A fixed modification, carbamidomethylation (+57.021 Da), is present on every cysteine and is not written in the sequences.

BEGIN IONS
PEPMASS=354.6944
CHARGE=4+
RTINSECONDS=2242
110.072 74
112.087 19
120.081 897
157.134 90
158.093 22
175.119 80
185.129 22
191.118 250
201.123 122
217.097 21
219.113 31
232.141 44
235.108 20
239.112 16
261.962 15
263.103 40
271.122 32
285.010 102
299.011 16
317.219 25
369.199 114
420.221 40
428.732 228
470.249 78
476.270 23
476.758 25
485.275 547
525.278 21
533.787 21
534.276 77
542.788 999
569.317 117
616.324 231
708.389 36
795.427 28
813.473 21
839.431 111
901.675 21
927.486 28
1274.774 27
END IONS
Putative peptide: LAFDIMRVTHGR 0.99
Mods: none
Molecular formula: C62H102N20O16S
Matched intensity: 92%
Bonds covered: 9 of 11
Protein's organism: Homo sapiens
Stretches of unproven order: L1-A2, M6-R7
Ion assignments: 110.072 [immonium H], 112.087 [immonium R-NH3], 120.081 [immonium F], 157.134 [a2], 158.093 [y1-NH3], 175.119 [y1], 185.129 [b2], 191.118 [internal AF-CO], 201.123 [internal VT], 219.113 [internal AF], 232.141 [y2], 235.108 [internal FD-CO], 239.112 [internal TH], 263.103 [internal FD], 369.199 [y3], 420.221 [y7-NH3++], 428.732 [y7++], 470.249 [y4], 476.270 [y8-H2O++], 476.758 [y8-NH3++], 485.275 [y8++], 533.787 [y9-H2O++], 534.276 [y9-NH3++], 542.788 [y9++], 569.317 [y5], 616.324 [y10++], 708.389 [y6-NH3], 839.431 [y7-NH3]

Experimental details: Species of origin: Homo sapiens. The protease used was trypsin. MS2 fragmentation method: HCD.